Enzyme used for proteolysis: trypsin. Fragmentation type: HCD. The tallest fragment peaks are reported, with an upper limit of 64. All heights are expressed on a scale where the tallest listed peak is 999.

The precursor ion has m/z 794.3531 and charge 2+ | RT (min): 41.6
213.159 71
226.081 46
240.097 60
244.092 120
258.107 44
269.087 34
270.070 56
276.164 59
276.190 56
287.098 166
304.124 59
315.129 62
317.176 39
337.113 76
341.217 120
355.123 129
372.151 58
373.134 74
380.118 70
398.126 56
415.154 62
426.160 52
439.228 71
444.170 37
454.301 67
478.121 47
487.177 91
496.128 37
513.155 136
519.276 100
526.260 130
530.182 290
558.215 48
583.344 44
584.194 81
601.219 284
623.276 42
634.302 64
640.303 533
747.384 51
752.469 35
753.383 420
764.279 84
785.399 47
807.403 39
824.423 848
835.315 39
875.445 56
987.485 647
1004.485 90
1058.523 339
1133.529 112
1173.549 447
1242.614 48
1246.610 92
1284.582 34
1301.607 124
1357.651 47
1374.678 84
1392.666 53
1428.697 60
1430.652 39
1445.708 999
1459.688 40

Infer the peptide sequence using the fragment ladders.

The neutral mass of the precursor (m/z 794.3531, 2+) is 1586.692 Da.

y-ion series, C-terminus onward, starting at 19.018 (water plus a proton):
y2 276.164: +257.146 = a gap that may be E + K, or R + T (this step gives no order)
y3 439.228: +163.064 = Y
y4 526.260: +87.032 = S
y5 640.303: +114.043 = N
y6 753.383: +113.080 = L/I
y7 824.423: +71.040 = A
y8 987.485: +163.062 = Y
y9 1058.523: +71.038 = A
y10 1173.549: +115.026 = D
y11 1301.607: +128.058 = Q
y12 1430.652: +129.045 = E
Remainder from the last y ion to MH+: 157.05 = N with the terminal +43.01

Stepping through the b ions from the N-terminus, beginning from a proton (1.007):
b 287.098: +286.091 = an unassigned stretch
b 415.154: +128.056 = Q
b 530.182: +115.028 = D
b 601.219: +71.037 = A
b 764.279: +163.060 = Y
b 835.315: +71.036 = A

Result: [+43.0058]-NEQDAYALNSY[257.146], incomplete where a mass is shown. Mass does not tell L from I, so L stands for either.

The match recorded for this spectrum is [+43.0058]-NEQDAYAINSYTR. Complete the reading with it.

TR weighs 257.149, for the gap of 257.146.
The peptide's calculated mass is 1586.696 Da.

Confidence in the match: 0.99
Peaks accounted for: 240.097 -> internal-EQ-H2O; 244.092 -> internal-QD; 258.107 -> internal-EQ; 269.087 -> b2-H2O+; 270.070 -> b2-NH3+; 276.164 -> y2+; 287.098 -> b2+; 315.129 -> internal-QDA; 355.123 -> internal-EQD-H2O; 373.134 -> internal-EQD; 398.126 -> b3-NH3+; 415.154 -> b3+; 439.228 -> y3+; 444.170 -> internal-EQDA; 513.155 -> b4-NH3+; 526.260 -> y4+; 530.182 -> b4+; 584.194 -> b5-NH3+; 601.219 -> b5+; 623.276 -> y5-NH3+; 640.303 -> y5+; 753.383 -> y6+; 764.279 -> b6+; 807.403 -> y7-NH3+; 824.423 -> y7+; 835.315 -> b7+; 987.485 -> y8+; 1058.523 -> y9+; 1173.549 -> y10+; 1284.582 -> y11-NH3+; 1301.607 -> y11+; 1430.652 -> y12+